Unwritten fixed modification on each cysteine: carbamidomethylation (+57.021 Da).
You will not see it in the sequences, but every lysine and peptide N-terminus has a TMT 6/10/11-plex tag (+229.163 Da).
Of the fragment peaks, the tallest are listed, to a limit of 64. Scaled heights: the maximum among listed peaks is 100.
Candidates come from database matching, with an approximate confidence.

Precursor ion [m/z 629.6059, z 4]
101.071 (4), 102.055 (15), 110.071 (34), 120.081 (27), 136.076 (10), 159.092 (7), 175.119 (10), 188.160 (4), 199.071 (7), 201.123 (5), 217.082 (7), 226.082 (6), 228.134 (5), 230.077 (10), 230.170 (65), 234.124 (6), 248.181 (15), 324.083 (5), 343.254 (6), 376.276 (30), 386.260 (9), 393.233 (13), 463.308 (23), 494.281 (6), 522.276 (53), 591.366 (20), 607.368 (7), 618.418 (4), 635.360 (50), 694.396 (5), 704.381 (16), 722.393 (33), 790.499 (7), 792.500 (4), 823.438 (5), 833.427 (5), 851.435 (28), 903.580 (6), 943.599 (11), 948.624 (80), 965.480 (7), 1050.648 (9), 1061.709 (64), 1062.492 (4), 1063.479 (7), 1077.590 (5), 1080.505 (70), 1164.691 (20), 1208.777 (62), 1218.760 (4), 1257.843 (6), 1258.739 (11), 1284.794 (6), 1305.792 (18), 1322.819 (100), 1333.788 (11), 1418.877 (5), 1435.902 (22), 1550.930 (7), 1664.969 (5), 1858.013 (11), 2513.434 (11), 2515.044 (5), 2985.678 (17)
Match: YELSENDLNFIKQSK (99%)
Mods: only the fixed ones | Molecular formula: C105[13C]12H186N23[15N]3O34 | Error: +0.3 ppm | Bonds covered: 14 of 14 | Source protein: Elongation factor 2 (EEF2, P13639) | Taxon: Homo sapiens | Residues the ladder does not order: none
Labelled peaks: 101.071 Q immonium; 102.055 E immonium; 120.081 F immonium; 136.076 Y immonium; 199.071 int(SE-H2O); 201.123 int(LS); 217.082 int(SE); 228.134 int(LN); 230.077 int(ND); 230.170 tag ion; 376.276 y1; 393.233 b1; 463.308 y2; 494.281 a2; 522.276 b2; 591.366 y3; 607.368 a3; 618.418 int(FIK); 635.360 b3; 694.396 a4; 704.381 b4-H2O; 722.393 b4; 823.438 a5; 833.427 b5-H2O; 851.435 b5; 948.624 y4; 965.480 b6; 1061.709 y5; 1062.492 b7-H2O; 1063.479 b7-NH3; 1080.505 b7; 1208.777 y6; 1305.792 y7-NH3; 1322.819 y7; 1418.877 y8-NH3; 1435.902 y8; 1550.930 y9; 1664.969 y10

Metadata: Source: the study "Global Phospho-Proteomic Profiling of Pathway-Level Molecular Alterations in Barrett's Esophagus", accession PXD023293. Sample origin: Homo sapiens. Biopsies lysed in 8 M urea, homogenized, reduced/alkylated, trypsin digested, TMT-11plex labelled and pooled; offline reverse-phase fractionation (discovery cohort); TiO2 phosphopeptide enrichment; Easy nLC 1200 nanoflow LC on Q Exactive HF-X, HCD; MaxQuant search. Experimental condition: material: esophageal biopsy; multiplexed: Barrett's esophagus, paired adjacent normal and non-Barrett's control biopsies. The sample was digested using trypsin. Note that the instrument was Q Exactive HF-X. Peaks come from MaxQuant's processed lists, in which most multiply charged fragments are given as 1+.